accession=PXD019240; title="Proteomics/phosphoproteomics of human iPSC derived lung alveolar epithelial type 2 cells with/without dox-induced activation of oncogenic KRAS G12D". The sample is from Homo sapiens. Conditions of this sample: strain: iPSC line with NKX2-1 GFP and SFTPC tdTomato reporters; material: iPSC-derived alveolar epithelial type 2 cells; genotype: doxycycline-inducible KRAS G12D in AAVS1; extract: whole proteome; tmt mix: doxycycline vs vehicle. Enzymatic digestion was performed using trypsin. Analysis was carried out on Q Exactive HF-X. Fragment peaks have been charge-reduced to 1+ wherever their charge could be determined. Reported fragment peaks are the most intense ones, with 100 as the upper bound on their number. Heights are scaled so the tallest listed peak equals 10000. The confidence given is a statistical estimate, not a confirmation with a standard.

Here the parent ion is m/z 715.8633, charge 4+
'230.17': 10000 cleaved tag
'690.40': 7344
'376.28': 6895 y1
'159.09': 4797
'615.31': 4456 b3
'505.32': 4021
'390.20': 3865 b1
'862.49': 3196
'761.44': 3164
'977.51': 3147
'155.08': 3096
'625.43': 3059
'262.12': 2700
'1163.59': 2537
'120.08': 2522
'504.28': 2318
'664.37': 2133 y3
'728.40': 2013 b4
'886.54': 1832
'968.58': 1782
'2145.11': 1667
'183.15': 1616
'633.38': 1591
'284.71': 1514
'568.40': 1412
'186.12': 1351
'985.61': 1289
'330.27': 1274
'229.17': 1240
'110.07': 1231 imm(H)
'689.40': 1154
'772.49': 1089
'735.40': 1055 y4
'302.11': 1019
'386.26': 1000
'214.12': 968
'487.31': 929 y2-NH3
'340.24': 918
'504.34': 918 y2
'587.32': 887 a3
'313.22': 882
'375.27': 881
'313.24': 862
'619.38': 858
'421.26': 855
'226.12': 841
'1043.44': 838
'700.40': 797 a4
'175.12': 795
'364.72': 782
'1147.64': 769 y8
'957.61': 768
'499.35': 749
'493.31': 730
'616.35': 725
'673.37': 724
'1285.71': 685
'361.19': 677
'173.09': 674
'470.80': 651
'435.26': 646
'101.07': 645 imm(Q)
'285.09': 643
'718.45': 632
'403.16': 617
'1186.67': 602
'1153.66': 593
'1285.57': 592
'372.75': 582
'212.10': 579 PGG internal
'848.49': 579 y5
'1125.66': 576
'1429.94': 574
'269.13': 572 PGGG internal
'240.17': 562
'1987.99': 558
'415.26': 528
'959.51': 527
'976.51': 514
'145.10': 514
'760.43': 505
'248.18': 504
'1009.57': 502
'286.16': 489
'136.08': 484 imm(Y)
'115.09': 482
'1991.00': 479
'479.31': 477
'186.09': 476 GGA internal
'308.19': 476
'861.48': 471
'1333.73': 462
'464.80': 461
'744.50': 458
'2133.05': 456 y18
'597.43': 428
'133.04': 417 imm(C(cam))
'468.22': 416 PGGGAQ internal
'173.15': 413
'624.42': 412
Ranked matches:
1. (+229.16)-C(+57.02)PQLPGGGAQMYSHGIELAC(+57.02)QK(+229.16) (high, 90%)
Modifications: a TMT 6/10/11-plex tag on the N-terminus, carbamidomethylation on C1, carbamidomethylation on C20 and a TMT 6/10/11-plex tag on K22; Elemental formula: C117[13C]8H200N32[15N]2O36S3; Matched intensity: 30%; Cleavages seen: 9 of 21; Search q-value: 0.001; Source protein: Hsp90 co-chaperone Cdc37-like 1 (CDC37L1, Q7L3B6); Position in protein: 35-56; Taxon: Homo sapiens; Neutral mass: 2859.424 Da; Order not fixed by the main ion series: P2-Q3, P5-H14, G15-E17